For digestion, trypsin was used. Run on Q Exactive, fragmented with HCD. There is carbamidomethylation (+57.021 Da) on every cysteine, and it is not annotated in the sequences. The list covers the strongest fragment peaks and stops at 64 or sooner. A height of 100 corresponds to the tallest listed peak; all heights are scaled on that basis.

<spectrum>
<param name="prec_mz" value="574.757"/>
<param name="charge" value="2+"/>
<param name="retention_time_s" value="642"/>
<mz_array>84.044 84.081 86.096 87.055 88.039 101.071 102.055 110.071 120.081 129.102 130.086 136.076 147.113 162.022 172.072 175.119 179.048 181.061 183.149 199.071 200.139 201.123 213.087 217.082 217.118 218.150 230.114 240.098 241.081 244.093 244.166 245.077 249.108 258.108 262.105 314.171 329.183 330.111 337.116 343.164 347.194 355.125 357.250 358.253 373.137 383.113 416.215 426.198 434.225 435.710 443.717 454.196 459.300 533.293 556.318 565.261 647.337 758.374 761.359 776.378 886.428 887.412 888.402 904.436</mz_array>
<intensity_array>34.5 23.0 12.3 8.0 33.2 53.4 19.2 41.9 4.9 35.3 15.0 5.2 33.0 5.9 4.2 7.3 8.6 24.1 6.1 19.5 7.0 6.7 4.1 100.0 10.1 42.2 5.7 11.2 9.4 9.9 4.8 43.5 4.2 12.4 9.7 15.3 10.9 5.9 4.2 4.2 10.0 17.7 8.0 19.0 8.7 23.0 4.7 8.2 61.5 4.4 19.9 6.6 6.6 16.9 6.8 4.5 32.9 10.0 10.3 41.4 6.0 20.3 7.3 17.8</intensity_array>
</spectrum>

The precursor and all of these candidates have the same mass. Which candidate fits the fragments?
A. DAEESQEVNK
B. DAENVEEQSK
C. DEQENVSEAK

C

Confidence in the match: 0.99
Assignments: 147.113: y1, 218.150: y2, 347.194: y3, 434.225: y4, 533.293: y5, 647.337: y6, 776.378: y7, 904.436: y8, 245.077: b2, 373.137: b3, 129.102: y1-H2O, 130.086: y1-NH3, 200.139: y2-H2O, 201.123: y2-NH3, 329.183: y3-H2O, 416.215: y4-H2O, 758.374: y7-H2O, 886.428: y8-H2O, 887.412: y8-NH3, 443.717: y8-H2O^2, 355.125: b3-H2O, 88.039: a1, 217.082: a2, 230.114: internal EQ-CO, 240.098: internal EQ-H2O, 244.093: internal EN, 258.108: internal EQ, 343.164: internal ENV, 84.044: imm(E-H2O), 84.081: imm(K-NH3), 87.055: imm(N), 101.071: imm(Q), 102.055: imm(E)